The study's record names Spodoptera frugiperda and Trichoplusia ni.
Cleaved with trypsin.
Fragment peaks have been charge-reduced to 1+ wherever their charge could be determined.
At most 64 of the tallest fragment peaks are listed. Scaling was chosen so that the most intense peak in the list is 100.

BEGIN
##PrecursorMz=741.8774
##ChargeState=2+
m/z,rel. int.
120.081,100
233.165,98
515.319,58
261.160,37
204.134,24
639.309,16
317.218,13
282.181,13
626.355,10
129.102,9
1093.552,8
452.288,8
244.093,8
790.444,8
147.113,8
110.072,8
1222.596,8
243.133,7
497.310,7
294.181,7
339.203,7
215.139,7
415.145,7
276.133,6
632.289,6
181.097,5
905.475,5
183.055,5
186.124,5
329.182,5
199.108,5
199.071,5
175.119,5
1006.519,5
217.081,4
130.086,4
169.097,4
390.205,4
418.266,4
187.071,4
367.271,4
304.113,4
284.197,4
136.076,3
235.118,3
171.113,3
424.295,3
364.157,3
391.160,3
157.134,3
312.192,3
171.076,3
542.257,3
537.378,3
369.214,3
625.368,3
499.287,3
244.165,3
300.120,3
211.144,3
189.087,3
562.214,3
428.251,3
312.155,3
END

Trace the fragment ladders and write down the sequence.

The uncharged mass of the precursor at m/z 741.8774 (2+) is 1481.740 Da.

y ladder as read from the C-terminus, with water plus a proton (19.018) as the base:
y1 147.113: +128.095 = K
y2 204.134: +57.021 = G
y3 317.218: +113.084 = L/I
y4 418.266: +101.048 = T
y5 515.319: +97.053 = P
y7 790.444: +275.125 = a gap that may be F + Q, or K + M(+15.99) (this step gives no order)
y8 905.475: +115.031 = D
y9 1006.519: +101.044 = T
y10 1093.552: +87.033 = S
y11 1222.596: +129.044 = E
Interval from the last y ion to the full peptide (MH+): 260.15 = a gap that may be F + L/I (this step gives no order)

b series, read from the N-terminus, starting from a proton (1.007):
b2 261.160: +260.153 = a gap that may be F + L/I (this step gives no order)
b3 390.205: +129.045 = E

Sequence with mass gaps: (260.153 Da)ESTD(275.125 Da)PTLGK. Leu and Ile weigh the same, so both are written L.

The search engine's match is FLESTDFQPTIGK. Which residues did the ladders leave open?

FL accounts for the 260.153 gap (calc. 260.152).
FQ accounts for the 275.125 gap (calc. 275.127).
The peptide's calculated mass is 1481.740 Da.

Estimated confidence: secure
Peaks accounted for:
120.08 → immonium F
233.17 → a2
515.32 → y5
261.16 → b2
204.13 → y2
317.22 → y3
626.36 → y6-17
129.10 → y1-18
1093.55 → y10
790.44 → y7
147.11 → y1
1222.60 → y11
243.13 → int LE
497.31 → y5-18
294.18 → int PTI-18
215.14 → int TI
276.13 → int FQ
181.10 → int PT-18
905.48 → y8
186.12 → y2-18
199.11 → int PT
199.07 → int ES-18
1006.52 → y9
217.08 → int ES
130.09 → y1-17
390.21 → b3
418.27 → y4
304.11 → int STD
171.11 → int IG
391.16 → int DFQ
312.19 → int PTI
171.08 → int ST-18
369.21 → int PTIG
625.37 → y6-18
189.09 → int ST